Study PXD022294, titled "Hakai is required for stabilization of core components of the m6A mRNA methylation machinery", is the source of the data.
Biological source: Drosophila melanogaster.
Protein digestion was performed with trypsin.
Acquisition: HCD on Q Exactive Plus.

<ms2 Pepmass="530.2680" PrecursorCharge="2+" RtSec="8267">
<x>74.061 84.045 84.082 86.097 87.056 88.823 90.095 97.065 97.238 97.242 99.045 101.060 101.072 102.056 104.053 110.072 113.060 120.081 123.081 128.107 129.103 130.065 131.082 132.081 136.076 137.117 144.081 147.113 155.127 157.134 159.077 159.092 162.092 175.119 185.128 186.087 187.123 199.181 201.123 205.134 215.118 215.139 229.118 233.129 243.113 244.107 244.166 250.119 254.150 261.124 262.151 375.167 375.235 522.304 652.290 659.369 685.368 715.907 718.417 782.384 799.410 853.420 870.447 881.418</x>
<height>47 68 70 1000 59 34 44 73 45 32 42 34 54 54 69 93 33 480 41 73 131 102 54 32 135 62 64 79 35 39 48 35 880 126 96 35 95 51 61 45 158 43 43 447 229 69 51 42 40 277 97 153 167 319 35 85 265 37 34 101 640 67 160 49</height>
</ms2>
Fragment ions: L/I immonium 86.10, N immonium 87.06, F immonium 120.08, Y immonium 136.08, a1+ 162.09, y1+ 175.12, internal AN 186.09, internal LS 201.12, a2+ 233.13, b2-H2O+ 243.11, b2+ 261.12, y2+ 262.15, b3+ 375.17, y3+ 375.24, y4+ 522.30, y5+ 685.37, y6-NH3+ 782.38, y6+ 799.41, y7-NH3+ 853.42, y7+ 870.45
Peptide call: [Acetyl]-FANYFLSR, 85% / another sequence or form, 15%
Chemical formula: C51H70N12O13; Monoisotopic mass: 1058.5185 Da; Intensity explained: 69%; Cleavages seen: 7 of 7; Species: Drosophila melanogaster; Order taken from the database: none